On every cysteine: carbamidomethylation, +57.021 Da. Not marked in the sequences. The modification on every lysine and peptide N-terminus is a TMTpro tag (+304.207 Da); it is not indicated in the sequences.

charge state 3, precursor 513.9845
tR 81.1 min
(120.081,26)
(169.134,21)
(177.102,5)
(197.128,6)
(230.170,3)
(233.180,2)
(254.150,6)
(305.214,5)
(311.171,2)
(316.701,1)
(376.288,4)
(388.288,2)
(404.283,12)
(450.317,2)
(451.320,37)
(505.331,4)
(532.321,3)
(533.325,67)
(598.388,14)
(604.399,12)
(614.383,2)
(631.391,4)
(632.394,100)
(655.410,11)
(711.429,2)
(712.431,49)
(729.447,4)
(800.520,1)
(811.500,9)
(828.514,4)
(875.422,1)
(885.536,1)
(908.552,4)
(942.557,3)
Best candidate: VEVPVGGFK
Probability: 0.99
Mods: only the fixed ones | Formula: C60[13C]14H120N12[15N]4O18 | Calculated mass: 1538.9318 Da | Matched intensity: 95% | Precursor neutral mass: 1538.932 Da | Order not shown by the fragments: none
Ions assigned:
ion	m/z
y1 +K	451.320
y2 +F	598.388
y3 +G	655.410
y4 +G	712.431
y5 +V	811.500
y6 +P	908.552
b1 +V	404.283
b2 +E	533.325
b3 +V	632.394
b4 +P	729.447
b5 +V	828.514
b6 +G	885.536
b7 +G	942.557
b3-H2O	614.383
b4-H2O	711.429
a1	376.288
a2	505.331
a3	604.399
a5	800.520
int(VP-CO)	169.134
int(VP)	197.128
int(PVG)	254.150
int(PVGG)	311.171
imm(F)	120.081
whole tag	305.214

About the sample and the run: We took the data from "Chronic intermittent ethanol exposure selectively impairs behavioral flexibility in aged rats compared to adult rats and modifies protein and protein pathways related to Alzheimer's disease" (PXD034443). Sample species: Rattus norvegicus. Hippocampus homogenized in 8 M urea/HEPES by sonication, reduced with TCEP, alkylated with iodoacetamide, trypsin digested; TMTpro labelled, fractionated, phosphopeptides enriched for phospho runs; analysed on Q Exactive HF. Conditions of this sample: material: hippocampus; time: young adult (8 weeks old at start); tmt mix: ethanol gavage and water gavage rats; fraction: 9. Peptides were generated by digestion with trypsin. Mass spectrometer used: Q Exactive HF.